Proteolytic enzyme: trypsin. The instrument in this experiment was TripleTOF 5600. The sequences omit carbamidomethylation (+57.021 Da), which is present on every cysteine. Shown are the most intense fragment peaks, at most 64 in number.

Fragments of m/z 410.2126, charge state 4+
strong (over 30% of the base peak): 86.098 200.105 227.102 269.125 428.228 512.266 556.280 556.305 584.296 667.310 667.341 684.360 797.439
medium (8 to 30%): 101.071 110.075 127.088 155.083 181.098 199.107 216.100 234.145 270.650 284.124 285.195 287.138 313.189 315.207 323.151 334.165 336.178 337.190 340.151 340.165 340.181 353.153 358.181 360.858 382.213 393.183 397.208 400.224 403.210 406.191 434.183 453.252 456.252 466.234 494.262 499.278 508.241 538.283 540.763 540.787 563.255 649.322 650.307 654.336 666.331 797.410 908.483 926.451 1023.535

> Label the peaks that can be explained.
immonium L/I at 86.098, a2 at 101.071, int GP-CO at 127.088, int GP at 155.083, b3 at 200.105, int ASG at 216.100, int PE at 227.102, y2 at 234.145, int GPE at 284.124, a4 at 285.195, b4 at 313.189, int GAGH at 323.151, y7-NH3^2+ at 334.165, y11^3+ at 360.858, b5-H2O at 382.213, int GPEL at 397.208, b5 at 400.224, y4 at 428.228, b6-H2O at 453.252, y10^2+ at 512.266, y6-H2O at 538.283, y11^2+ at 540.787, y6 at 556.280, y12^2+ at 584.296, y14-H2O^2+ at 654.336, y7-H2O at 666.331, y7-NH3 at 667.310, y7 at 684.360, y8 at 797.439, y9-H2O at 908.483, y9 at 926.451, y10 at 1023.535

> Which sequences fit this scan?
AGAISASGPELQGAGHSK, very high

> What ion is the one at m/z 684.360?
m/z 684.360 is due to y7, that is, the last 7 residues (QGAGHSK), charge 1+.

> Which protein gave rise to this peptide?
Neuroblast differentiation-associated protein AHNAK (AHNAK, Q09666), residues 226 to 243.

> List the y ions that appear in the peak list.
y2, y4, y6, y7, y8, y9, y10, y11 and y12.